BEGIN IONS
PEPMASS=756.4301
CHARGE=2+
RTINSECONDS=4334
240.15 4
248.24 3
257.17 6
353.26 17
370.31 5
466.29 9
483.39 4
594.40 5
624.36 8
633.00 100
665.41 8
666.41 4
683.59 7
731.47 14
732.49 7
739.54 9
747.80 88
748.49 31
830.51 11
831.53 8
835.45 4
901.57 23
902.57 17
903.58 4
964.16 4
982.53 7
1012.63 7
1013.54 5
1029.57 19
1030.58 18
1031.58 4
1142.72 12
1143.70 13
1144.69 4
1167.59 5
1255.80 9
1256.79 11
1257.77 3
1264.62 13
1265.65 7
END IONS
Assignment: QQLLQAVNQQLTK
Conf.: very strong
Modifications: none
Precursor mass error: -0.7 ppm
Bonds covered: 7 of 12
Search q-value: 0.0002
Organism: Homo sapiens
Neutral mass: 1510.846 Da
Specificity: one end was not made by the enzyme
Peak assignments: y2 = 248.24 | y6 = 731.47 | y7 = 830.51 | y8 = 901.57 | y9 = 1029.57 | y10 = 1142.72 | y11 = 1255.80 | b2 = 257.17 | b3 = 370.31 | b4 = 483.39 | b11 = 1264.62 | y9-17 = 1012.63 | b2-17 = 240.15 | b3-17 = 353.26 | b4-17 = 466.29 | b5-17 = 594.40 | b6-17 = 665.41 | precursor-18^2 = 747.80 | b6-17+i = 666.41 | y6+i = 732.49 | y8+i = 902.57 | y9-17+i = 1013.54 | b11+i = 1265.65

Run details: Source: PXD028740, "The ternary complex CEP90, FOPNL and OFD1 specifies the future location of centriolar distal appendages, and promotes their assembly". The material is from Homo sapiens. Recorded for this sample: strain: HEK293 Flp-In T-REx; material: centrosome-nucleus complexes; extract: streptavidin pull-down (BioID). The proteins underwent trypsin digestion. Acquired on Orbitrap Fusion with CID. MS2 resolution: low (0.5 m/z tolerance).